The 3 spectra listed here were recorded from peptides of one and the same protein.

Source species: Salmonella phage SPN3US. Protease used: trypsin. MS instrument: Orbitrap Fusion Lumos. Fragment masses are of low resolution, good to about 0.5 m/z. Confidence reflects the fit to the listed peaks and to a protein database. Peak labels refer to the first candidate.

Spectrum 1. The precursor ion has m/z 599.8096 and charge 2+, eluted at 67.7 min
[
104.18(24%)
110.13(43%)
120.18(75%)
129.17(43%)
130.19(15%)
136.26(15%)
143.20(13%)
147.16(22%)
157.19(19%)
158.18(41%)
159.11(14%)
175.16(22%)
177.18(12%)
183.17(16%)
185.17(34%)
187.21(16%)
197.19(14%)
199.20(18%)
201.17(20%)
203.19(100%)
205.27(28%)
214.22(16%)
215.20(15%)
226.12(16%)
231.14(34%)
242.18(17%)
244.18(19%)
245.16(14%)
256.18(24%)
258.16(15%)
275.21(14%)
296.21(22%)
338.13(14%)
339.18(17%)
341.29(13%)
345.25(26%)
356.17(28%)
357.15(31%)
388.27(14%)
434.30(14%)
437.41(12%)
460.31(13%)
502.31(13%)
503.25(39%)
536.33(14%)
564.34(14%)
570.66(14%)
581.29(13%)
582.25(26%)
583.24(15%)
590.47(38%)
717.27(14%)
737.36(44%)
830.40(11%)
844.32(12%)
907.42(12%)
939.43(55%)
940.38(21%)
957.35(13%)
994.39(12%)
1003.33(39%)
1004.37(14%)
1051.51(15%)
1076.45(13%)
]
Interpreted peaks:
m/z 147.16: y1 +K
m/z 275.21: y2 +Q
m/z 388.27: y3 +L
m/z 503.25: y4 +D
m/z 590.47: y5 +S
m/z 737.36: y6 +F
m/z 907.42: y8 +GL
m/z 994.39: y9 +S
m/z 1051.51: y10 +G
m/z 205.27: b2 +FG
m/z 129.17: y1-H2O
m/z 258.16: y2-NH3
m/z 187.21: b2-H2O
m/z 177.18: a2
Sequence: FGSGLFSDLQK
Match confidence: 0.99

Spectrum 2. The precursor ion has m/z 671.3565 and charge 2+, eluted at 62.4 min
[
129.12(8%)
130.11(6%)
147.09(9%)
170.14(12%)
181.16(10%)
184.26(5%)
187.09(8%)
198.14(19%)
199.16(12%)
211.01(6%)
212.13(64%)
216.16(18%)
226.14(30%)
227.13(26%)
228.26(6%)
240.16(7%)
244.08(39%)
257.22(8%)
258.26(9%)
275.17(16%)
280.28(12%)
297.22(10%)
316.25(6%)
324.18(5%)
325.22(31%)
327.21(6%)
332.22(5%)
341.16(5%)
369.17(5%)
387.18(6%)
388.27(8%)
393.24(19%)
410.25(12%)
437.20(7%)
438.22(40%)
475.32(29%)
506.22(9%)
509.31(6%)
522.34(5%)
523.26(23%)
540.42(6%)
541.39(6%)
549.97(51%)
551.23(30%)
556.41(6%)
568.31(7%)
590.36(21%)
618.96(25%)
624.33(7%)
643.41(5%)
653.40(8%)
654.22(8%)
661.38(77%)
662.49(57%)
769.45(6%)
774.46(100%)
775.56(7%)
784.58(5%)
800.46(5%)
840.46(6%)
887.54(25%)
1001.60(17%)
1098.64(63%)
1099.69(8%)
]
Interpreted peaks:
m/z 147.09: y1 +K
m/z 275.17: y2 +Q
m/z 388.27: y3 +L
m/z 475.32: y4 +S
m/z 590.36: y5 +D
m/z 661.38: y6 +A
m/z 774.46: y7 +I
m/z 887.54: y8 +I
m/z 1001.60: y9 +N
m/z 1098.64: y10 +P
m/z 549.97: y10++
m/z 244.08: b2 +QD
m/z 341.16: b3 +P
m/z 568.31: b5 +NI
m/z 129.12: y1-H2O
m/z 257.22: y2-H2O
m/z 258.26: y2-NH3
m/z 643.41: y6-H2O
m/z 226.14: b2-H2O
m/z 324.18: b3-NH3
m/z 437.20: b4-H2O
m/z 438.22: b4-NH3
m/z 551.23: b5-NH3
m/z 216.16: a2
m/z 540.42: a5
m/z 653.40: a6
m/z 775.56: y7 M+1
m/z 1099.69: y10 M+1
Sequence: QDPNIIADSLQK
Match confidence: 0.99

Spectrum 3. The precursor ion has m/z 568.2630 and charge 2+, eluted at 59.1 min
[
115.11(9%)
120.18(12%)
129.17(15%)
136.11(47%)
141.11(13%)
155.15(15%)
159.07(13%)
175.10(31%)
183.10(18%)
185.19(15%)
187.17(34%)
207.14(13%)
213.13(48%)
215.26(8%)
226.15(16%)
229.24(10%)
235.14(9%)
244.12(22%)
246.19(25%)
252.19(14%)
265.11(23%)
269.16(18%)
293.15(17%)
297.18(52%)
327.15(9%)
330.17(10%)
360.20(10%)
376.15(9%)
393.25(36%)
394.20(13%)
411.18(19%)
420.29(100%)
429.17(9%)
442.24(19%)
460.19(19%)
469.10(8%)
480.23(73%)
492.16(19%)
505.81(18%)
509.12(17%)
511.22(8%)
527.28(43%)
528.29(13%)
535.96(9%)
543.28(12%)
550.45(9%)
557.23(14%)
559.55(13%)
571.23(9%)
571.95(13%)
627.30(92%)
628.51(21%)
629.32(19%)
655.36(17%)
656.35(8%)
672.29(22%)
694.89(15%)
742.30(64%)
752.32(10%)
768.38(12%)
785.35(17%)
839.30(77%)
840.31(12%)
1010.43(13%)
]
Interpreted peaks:
m/z 175.10: y1 +R
m/z 246.19: y2 +A
m/z 393.25: y3 +F
m/z 480.23: y4 +S
m/z 627.30: y5 +F
m/z 742.30: y6 +D
m/z 839.30: y7 +P
m/z 420.29: y7++
m/z 183.10: b2 +(pyro)-QA
m/z 297.18: b3 +N
m/z 394.20: b4 +P
m/z 509.12: b5 +D
m/z 492.16: b5-NH3
m/z 155.15: a2
m/z 269.16: a3
m/z 376.15: b4-H2O or y3-NH3
m/z 120.18: Imm-F
m/z 840.31: y7 M+1
Sequence: (pyro)-QANPDFSFAR
Match confidence: 0.99

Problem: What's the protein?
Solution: Uncharacterized protein (SPN3US_0039, G5DED2).

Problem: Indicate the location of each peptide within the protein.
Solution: QANPDFSFAR (51-60), QDPNIIADSLQK (193-204), FGSGLFSDLQK (431-441).

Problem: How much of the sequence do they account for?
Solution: A total of 33 of 656 residues (5%).